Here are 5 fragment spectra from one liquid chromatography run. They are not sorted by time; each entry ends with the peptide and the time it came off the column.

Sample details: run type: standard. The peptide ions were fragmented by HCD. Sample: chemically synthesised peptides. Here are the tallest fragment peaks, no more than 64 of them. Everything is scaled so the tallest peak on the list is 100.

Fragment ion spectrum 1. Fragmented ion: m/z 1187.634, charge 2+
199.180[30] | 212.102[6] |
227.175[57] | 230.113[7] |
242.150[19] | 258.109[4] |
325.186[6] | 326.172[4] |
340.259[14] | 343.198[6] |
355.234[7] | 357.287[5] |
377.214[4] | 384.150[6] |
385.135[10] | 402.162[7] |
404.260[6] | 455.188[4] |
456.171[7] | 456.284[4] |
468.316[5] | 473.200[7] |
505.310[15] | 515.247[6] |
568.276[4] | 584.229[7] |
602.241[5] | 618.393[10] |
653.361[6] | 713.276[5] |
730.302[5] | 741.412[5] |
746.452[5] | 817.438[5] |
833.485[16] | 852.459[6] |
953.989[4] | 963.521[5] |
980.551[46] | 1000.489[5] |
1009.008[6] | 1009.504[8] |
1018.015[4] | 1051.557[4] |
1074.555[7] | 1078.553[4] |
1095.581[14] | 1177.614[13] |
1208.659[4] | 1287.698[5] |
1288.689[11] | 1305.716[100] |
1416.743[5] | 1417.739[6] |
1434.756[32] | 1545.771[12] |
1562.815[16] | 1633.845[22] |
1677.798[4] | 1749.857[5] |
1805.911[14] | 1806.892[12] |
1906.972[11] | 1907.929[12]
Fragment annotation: 404.260 -> y3 | 505.310 -> y4 | 618.393 -> y5 | 746.452 -> y6 | 833.485 -> y7 | 980.551 -> y8 | 1095.581 -> y9 | 1208.659 -> y10 | 1305.716 -> y11 | 653.361 -> y11^2+ | 1434.756 -> y12 | 1562.815 -> y13 | 1633.845 -> y14 | 817.438 -> y14^2+ | 1805.911 -> y16 | 1906.972 -> y17 | 953.989 -> y17^2+ | 1018.015 -> y18^2+ | 1074.555 -> y19^2+ | 227.175 -> b2 | 340.259 -> b3 | 468.316 -> b4 | 741.412 -> b7 | 963.521 -> y8-17 | 1078.553 -> y9-17 | 1287.698 -> y11-18 | 1288.689 -> y11-17 | 1416.743 -> y12-18 | 1417.739 -> y12-17 | 1545.771 -> y13-17 | 1009.008 -> y18-18^2+ | 1009.504 -> y18-17^2+ | 1051.557 -> b10-18 | 199.180 -> a2 | 212.102 -> int. QT-18 | 230.113 -> int. QT | 242.150 -> int. IQ | 258.109 -> int. QE | 325.186 -> int. IQT-18 | 326.172 -> int. PLD | 343.198 -> int. IQT | 355.234 -> int. LIQ | 402.162 -> int. QTGD | 456.284 -> int. LIQT
Top hit: LLIQTGDAQEPLDFSQLTTRK
Reliability: confident
Recorded at 45.1 min

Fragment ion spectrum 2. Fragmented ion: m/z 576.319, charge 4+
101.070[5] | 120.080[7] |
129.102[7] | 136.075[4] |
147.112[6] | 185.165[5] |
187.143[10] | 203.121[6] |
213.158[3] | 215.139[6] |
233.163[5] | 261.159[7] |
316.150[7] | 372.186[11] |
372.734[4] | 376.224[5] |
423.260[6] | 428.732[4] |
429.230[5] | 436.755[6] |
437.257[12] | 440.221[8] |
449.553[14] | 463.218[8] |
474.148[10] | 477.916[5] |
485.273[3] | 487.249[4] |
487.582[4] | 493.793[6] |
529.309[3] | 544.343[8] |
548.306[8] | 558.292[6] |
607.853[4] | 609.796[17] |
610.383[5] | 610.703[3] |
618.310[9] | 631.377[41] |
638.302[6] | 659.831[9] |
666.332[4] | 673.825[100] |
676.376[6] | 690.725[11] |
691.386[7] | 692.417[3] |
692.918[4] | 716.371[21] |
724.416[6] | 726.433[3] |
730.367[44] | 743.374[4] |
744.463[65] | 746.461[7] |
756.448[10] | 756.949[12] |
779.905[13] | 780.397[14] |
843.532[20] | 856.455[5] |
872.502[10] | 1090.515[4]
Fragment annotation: 147.112 -> y1 | 187.143 -> y3^2+ | 544.343 -> y5 | 631.377 -> y6 | 744.463 -> y7 | 372.734 -> y7^2+ | 843.532 -> y8 | 610.383 -> y16^3+ | 474.148 -> b5 | 1090.515 -> b10 | 609.796 -> b11^2+ | 673.825 -> b12^2+ | 449.553 -> b12^3+ | 730.367 -> b13^2+ | 487.249 -> b13^3+ | 779.905 -> b14^2+ | 129.102 -> y1-18 | 101.070 -> a2 | 185.165 -> int. LV-28 | 213.158 -> int. LV | 372.186 -> int. LSGN | 487.582 -> b13^3+ M+1
Top hit: AGDDDPHRLLQQLVLSGNLIK
Reliability: confident
Recorded at 53.1 min

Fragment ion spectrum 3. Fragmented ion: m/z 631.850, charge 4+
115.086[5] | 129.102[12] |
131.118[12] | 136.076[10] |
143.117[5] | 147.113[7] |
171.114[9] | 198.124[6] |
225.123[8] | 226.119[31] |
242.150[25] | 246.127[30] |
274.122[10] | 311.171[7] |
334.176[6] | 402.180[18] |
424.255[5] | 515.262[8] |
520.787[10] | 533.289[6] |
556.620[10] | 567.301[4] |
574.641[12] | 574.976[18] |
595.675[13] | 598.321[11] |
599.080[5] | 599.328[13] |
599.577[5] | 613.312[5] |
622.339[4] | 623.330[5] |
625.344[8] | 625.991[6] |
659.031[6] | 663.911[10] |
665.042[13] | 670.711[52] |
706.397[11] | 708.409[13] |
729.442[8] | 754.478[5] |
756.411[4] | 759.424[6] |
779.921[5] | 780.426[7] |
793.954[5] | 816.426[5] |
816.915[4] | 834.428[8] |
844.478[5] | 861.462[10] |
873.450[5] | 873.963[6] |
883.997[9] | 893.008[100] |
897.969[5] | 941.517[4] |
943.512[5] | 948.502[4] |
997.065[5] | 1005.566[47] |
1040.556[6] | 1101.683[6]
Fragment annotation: 147.113 -> y1 | 1101.683 -> y9 | 663.911 -> y11^2+ | 729.442 -> y12^2+ | 793.954 -> y13^2+ | 844.478 -> y14^2+ | 893.008 -> y15^2+ | 595.675 -> y15^3+ | 1005.566 -> y17^2+ | 670.711 -> y17^3+ | 708.409 -> y18^3+ | 242.150 -> b2 | 402.180 -> b3 | 515.262 -> b4 | 129.102 -> y1-18 | 883.997 -> y15-18^2+ | 997.065 -> y17-17^2+ | 225.123 -> b2-17 | 198.124 -> int. PQ-28 | 226.119 -> int. PQ | 246.127 -> int. C[Carbamidomethyl]I-28 | 274.122 -> int. C[Carbamidomethyl]I | 136.076 -> imm Y
Top hit: LQC[Carbamidomethyl]IPQPTEMPKPIYRKPTVK
Reliability: confident
Recorded at 30.7 min

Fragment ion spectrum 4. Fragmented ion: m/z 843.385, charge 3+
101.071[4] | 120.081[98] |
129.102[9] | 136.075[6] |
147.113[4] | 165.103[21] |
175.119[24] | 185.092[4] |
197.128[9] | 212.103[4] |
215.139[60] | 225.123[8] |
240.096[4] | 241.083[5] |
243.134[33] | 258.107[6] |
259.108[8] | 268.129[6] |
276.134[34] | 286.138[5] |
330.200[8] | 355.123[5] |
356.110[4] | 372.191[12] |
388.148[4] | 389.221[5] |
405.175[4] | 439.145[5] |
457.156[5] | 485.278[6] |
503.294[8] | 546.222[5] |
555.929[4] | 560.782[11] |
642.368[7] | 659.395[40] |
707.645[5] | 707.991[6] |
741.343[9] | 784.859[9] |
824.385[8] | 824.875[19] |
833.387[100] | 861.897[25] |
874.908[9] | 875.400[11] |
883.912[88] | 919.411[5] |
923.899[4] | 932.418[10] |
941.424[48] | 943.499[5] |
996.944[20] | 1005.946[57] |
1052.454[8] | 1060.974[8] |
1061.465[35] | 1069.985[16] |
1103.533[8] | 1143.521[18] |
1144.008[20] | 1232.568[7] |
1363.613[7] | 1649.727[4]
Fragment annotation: 175.119 -> y1 | 659.395 -> y5 | 330.200 -> y5^2+ | 560.782 -> y9^2+ | 741.343 -> y12^2+ | 784.859 -> y13^2+ | 833.387 -> y14^2+ | 883.912 -> y15^2+ | 941.424 -> y16^2+ | 1005.946 -> y17^2+ | 1069.985 -> y18^2+ | 243.134 -> b2 | 642.368 -> y5-17 | 943.499 -> y8-17 | 1103.533 -> y9-17 | 1232.568 -> y10-17 | 1363.613 -> y11-17 | 824.385 -> y14-18^2+ | 824.875 -> y14-17^2+ | 874.908 -> y15-18^2+ | 875.400 -> y15-17^2+ | 932.418 -> y16-18^2+ | 996.944 -> y17-18^2+ | 1060.974 -> y18-18^2+ | 1061.465 -> y18-17^2+ | 225.123 -> b2-18 | 372.191 -> b3-18 | 215.139 -> a2 | 185.092 -> int. PS | 240.096 -> int. QE-18 | 258.107 -> int. QE | 268.129 -> int. TPS-18 | 276.134 -> int. FQ | 286.138 -> int. TPS | 389.221 -> int. LFQ | 405.175 -> int. FQE | 546.222 -> int. PSTME | 101.071 -> imm Q | 120.081 -> imm F
Top hit: ELFQEDTPSTMEC[Carbamidomethyl]VSDSLQRR
Reliability: confident
Recorded at 39.8 min

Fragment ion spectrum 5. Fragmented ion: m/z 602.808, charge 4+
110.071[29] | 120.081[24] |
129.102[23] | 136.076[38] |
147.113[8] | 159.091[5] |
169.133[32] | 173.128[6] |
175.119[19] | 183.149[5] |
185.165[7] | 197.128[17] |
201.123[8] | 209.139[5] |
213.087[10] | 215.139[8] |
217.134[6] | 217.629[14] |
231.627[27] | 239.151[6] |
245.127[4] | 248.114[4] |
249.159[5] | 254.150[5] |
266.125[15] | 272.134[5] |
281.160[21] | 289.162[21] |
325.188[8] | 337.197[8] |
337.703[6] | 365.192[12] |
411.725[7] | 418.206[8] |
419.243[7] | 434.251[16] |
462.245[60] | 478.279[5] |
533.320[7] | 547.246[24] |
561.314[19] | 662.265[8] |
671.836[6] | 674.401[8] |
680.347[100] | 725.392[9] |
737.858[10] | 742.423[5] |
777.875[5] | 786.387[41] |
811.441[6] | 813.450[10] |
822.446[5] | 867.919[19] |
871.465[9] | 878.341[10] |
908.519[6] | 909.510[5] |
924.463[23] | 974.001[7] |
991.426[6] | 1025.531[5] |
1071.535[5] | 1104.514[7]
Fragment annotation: 175.119 -> y1 | 289.162 -> y2 | 418.206 -> y3 | 547.246 -> y4 | 878.341 -> y7 | 991.426 -> y8 | 1104.514 -> y9 | 680.347 -> y11^2+ | 737.858 -> y12^2+ | 786.387 -> y13^2+ | 867.919 -> y14^2+ | 924.463 -> y15^2+ | 974.001 -> y16^2+ | 197.128 -> b2 | 254.150 -> b3 | 325.188 -> b4 | 462.245 -> b5 | 231.627 -> b5^2+ | 561.314 -> b6 | 281.160 -> b6^2+ | 674.401 -> b7 | 337.703 -> b7^2+ | 272.134 -> y2-17 | 671.836 -> y11-17^2+ | 777.875 -> y13-17^2+ | 169.133 -> a2 | 434.251 -> a5 | 533.320 -> a6 | 173.128 -> int. LS-28 | 201.123 -> int. LS | 213.087 -> int. PD | 266.125 -> int. GAH | 365.192 -> int. VGAH | 110.071 -> imm H | 136.076 -> imm Y
Top hit: PVGAHVLYPDVRLLSEDEENR
Reliability: confident
Recorded at 39.6 min